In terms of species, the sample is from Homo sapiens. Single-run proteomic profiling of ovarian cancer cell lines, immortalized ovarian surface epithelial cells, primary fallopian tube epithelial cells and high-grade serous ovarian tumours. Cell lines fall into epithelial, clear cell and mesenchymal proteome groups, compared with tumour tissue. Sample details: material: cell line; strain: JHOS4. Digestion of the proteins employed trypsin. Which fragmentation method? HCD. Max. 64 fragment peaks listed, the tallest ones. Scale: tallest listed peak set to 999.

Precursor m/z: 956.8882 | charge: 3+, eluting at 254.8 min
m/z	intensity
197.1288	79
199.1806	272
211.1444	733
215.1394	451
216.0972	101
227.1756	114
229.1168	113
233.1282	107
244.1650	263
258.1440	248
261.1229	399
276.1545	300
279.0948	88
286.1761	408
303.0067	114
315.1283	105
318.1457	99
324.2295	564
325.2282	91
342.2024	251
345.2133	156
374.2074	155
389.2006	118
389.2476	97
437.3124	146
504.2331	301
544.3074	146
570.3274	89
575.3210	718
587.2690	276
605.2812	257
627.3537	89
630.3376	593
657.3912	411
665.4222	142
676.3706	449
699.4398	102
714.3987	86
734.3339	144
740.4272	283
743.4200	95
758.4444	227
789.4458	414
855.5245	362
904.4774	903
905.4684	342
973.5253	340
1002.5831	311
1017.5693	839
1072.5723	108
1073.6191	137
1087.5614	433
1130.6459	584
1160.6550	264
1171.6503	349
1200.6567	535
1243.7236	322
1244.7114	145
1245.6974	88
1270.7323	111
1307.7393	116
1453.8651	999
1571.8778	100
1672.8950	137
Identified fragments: 276.1545 -> y2 +EK; 575.3210 -> y4 +WL; 676.3706 -> y5 +T; 789.4458 -> y6 +L; 904.4774 -> y7 +D; 1017.5693 -> y8 +L; 1130.6459 -> y9 +L; 1243.7236 -> y10 +L; 1453.8651 -> y12 +PL; 215.1394 -> b2 +TI; 758.4444 -> b7; 258.1440 -> y2-H2O; 1270.7323 -> y22-NH3++; 197.1288 -> b2-H2O; 570.3274 -> b5-H2O; 627.3537 -> b6-H2O; 740.4272 -> b7-H2O; 324.2295 -> internal LPL; 342.2024 -> internal LLD; 374.2074 -> internal IPY; 437.3124 -> internal LPLL; 665.4222 -> internal PLLLLD
Peptide candidates:
#1 TIPYLGLLTSQN(deam)LPLLLLDLTWLEK (very low, 35%)
#2 TIPYLGLLTSQNLPLLLLDLTWLEK at M+1 (very low, 30%)
#3 TIPYLGLLTSQ(deam)NLPLLLLDLTWLEK (very low, 25%)
Protein's organism: Homo sapiens